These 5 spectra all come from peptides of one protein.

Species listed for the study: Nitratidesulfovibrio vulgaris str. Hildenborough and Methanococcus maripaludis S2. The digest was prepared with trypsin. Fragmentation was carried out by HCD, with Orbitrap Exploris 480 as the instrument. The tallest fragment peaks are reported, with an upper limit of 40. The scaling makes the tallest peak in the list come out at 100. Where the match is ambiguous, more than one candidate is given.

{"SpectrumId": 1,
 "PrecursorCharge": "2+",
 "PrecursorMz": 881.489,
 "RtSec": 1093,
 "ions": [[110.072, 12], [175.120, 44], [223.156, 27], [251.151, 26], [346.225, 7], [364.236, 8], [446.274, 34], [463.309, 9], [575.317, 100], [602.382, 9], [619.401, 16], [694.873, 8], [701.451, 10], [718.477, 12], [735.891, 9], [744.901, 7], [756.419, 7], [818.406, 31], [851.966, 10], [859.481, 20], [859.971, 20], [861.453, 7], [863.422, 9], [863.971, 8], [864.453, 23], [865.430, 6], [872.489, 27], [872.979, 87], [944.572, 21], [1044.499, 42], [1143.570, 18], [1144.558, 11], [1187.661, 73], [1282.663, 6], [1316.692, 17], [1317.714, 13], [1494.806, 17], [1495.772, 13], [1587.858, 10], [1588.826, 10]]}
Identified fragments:
y1	175.12
y4	446.27
y5	575.32
y8	818.41
y10	1044.50
y11	1143.57
y14(2+)	756.42
b2	251.15
b3	364.24
b4	463.31
b5	619.40
b6	718.48
b8	944.57
b11	1187.66
b12	1316.69
b14(2+)	744.90
b15	1587.86
y14-NH3	1494.81
b3-H2O	346.23
b5-NH3	602.38
b6-NH3	701.45
b14-H2O(2+)	735.89
a2	223.16
precursor-H2O(2+)	872.49
precursor-NH3(2+)	872.98
Imm-H	110.07
Call: HILVRVPEGADEATVR
Confidence: very strong

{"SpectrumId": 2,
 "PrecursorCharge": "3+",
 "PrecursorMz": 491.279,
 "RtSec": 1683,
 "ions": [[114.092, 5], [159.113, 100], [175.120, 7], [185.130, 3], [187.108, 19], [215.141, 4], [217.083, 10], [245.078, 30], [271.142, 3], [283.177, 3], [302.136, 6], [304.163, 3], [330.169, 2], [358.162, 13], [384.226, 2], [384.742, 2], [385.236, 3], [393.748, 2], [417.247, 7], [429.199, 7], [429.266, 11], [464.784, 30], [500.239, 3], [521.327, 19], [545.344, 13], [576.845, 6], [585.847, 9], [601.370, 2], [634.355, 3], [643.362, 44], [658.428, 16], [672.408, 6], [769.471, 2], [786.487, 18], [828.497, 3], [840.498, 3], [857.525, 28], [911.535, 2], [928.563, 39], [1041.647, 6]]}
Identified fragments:
y1	175.12
y2	304.16
y3	417.25
y4	545.34
y5	658.43
y6	786.49
y6(2+)	393.75
y7	857.53
y7(2+)	429.27
y8	928.56
y8(2+)	464.78
y9	1041.65
y9(2+)	521.33
y10(2+)	585.85
y11(2+)	643.36
b2	187.11
b3	302.14
y6-H2O(2+)	384.74
y6-NH3(2+)	385.24
y7-NH3	840.50
y8-NH3	911.54
y10-H2O(2+)	576.85
y11-H2O(2+)	634.36
a2	159.11
int. IA	185.13
int. DE-CO	217.08
int. DE	245.08
int. AAQ	271.14
int. DEI	358.16
int. IAAQ	384.23
int. DEIA	429.20
Call: SVDEIAAQLKLER
Confidence: very strong

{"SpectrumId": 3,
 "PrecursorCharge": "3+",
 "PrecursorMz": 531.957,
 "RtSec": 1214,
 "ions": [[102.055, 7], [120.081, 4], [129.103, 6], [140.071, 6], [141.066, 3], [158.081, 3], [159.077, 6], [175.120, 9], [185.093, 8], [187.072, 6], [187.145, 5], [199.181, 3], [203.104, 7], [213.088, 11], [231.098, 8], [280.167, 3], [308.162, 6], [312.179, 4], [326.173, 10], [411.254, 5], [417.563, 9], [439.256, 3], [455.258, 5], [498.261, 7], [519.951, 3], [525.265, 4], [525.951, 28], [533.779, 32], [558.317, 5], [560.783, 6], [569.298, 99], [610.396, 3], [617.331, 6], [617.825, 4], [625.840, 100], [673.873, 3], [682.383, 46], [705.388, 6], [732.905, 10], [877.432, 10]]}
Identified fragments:
y1	175.12
y7(2+)	498.26
y8(2+)	533.78
y9(2+)	569.30
y10(2+)	625.84
y10(3+)	417.56
y11(2+)	682.38
y11(3+)	455.26
y12(2+)	732.91
b2	231.10
y8-NH3(2+)	525.27
y9-NH3(2+)	560.78
y10-NH3(2+)	617.33
y11-NH3(2+)	673.87
b2-H2O	213.09
b3-H2O	326.17
b4-H2O	439.26
a1	102.06
a2	203.10
precursor-H2O(3+)	525.95
Imm-F	120.08
Call: ETILAAKREEMFR
Confidence: very strong

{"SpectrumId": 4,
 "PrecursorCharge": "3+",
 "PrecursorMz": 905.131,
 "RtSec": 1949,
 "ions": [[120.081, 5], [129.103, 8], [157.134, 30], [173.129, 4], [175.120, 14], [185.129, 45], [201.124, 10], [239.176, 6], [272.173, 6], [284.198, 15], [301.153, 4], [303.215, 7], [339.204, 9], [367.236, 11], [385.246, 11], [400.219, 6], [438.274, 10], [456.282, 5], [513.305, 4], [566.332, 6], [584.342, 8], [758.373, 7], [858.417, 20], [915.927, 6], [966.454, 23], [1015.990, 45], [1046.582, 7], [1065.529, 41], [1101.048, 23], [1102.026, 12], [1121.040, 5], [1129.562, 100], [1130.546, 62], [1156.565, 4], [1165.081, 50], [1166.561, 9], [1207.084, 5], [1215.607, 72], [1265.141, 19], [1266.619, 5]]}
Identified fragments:
y1	175.12
y2	303.22
y12(2+)	758.37
y14(2+)	858.42
y15(2+)	915.93
y16(2+)	966.45
y17(2+)	1015.99
y18(2+)	1065.53
y19(2+)	1101.05
y20(2+)	1129.56
y21(2+)	1165.08
y22(2+)	1215.61
y23(2+)	1265.14
b2	185.13
b3	284.20
b4	385.25
b5	456.28
b6	513.31
b7	584.34
y9-NH3	1156.57
y20-NH3(2+)	1121.04
y22-NH3(2+)	1207.08
b4-H2O	367.24
b5-H2O	438.27
b7-H2O	566.33
a2	157.13
int. VT-CO	173.13
int. VT	201.12
int. TAGA	301.15
Imm-F	120.08
Call: ALVTAGAVVTDAEARDMFTYAQEKR
Confidence: very strong

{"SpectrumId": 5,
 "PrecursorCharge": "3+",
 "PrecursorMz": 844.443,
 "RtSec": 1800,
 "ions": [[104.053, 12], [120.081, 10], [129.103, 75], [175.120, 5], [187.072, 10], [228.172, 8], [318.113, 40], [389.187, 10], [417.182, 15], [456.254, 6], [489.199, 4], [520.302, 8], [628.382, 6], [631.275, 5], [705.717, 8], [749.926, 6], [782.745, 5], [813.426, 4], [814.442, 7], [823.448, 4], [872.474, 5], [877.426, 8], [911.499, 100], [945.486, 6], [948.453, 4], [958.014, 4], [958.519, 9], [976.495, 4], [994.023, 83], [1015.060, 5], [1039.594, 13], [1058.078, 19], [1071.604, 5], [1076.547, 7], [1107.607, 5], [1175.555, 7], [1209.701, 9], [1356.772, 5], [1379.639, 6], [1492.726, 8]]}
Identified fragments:
y1	175.12
y6	628.38
y8	814.44
y9	911.50
y9(2+)	456.25
y10	1039.59
y10(2+)	520.30
y12	1209.70
y13	1356.77
y15(2+)	749.93
y18(2+)	945.49
y19(2+)	994.02
y20(2+)	1058.08
y21(2+)	1107.61
b2	187.07
b3	318.11
b4	417.18
b11	1175.56
b13	1379.64
b14	1492.73
a4	389.19
int. VK	228.17
int. PFED	489.20
int. PFEDAA	631.28
Imm-M	104.05
Imm-F	120.08
Call: GEMVKPFEDAAFGLKPGEVSAPVR
Confidence: very strong

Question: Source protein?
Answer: Periplasmic chaperone PpiD (DVU_1065, Q72D64, Nitratidesulfovibrio vulgaris).

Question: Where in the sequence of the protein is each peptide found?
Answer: ALVTAGAVVTDAEARDMFTYAQEKR (163-187), HILVRVPEGADEATVR (272-287), GEMVKPFEDAAFGLKPGEVSAPVR (331-354), SVDEIAAQLKLER (411-423), ETILAAKREEMFR (596-608).

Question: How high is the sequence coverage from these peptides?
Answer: Of the 629 residues in the protein, the peptides cover 91, or 14%.